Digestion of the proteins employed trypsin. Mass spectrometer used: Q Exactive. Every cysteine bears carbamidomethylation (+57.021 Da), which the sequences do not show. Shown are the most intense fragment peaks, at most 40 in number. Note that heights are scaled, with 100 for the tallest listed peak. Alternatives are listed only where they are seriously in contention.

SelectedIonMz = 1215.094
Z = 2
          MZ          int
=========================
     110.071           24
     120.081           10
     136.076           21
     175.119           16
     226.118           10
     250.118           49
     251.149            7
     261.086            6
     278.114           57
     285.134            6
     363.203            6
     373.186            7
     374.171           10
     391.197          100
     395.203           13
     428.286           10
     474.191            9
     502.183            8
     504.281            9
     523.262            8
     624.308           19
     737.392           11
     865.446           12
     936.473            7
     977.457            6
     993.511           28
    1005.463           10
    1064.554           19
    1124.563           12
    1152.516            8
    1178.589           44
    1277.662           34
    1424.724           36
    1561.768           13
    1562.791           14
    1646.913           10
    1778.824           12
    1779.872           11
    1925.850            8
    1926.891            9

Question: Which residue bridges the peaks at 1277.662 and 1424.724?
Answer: Delta = 147.062; match: phenylalanine (F) (residue mass 147.068).

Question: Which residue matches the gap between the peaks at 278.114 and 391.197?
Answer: Measured gap 113.083 versus residue mass 113.084: a match to leucine or isoleucine (L/I).

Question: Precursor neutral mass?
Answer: The m/z less the proton mass (1.00728), all multiplied by 2, is 2428.173 Da.

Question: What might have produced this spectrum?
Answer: NYLLFGCHFVNAGAQLTQGYR
ID confidence: firm

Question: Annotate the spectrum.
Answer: y1 +R at 175.119, y3 +GY at 395.203, y4 +Q at 523.262, y5 +T at 624.308, y6 +L at 737.392, y7 +Q at 865.446, y9 +GA at 993.511, y10 +A at 1064.554, y11 +N at 1178.589, y12 +V at 1277.662, y13 +F at 1424.724, y14 +H at 1561.768, y16 +GC at 1778.824, b2 +NY at 278.114, b3 +L at 391.197, b4 +L at 504.281, b8 at 1005.463, b9 +F at 1152.516, b2-17 at 261.086, b3-18 at 373.186, b3-17 at 374.171, a2 at 250.118, a3 at 363.203, internal-HF at 285.134, internal-FGCH at 502.183, immonium H at 110.071, immonium F at 120.081, immonium Y at 136.076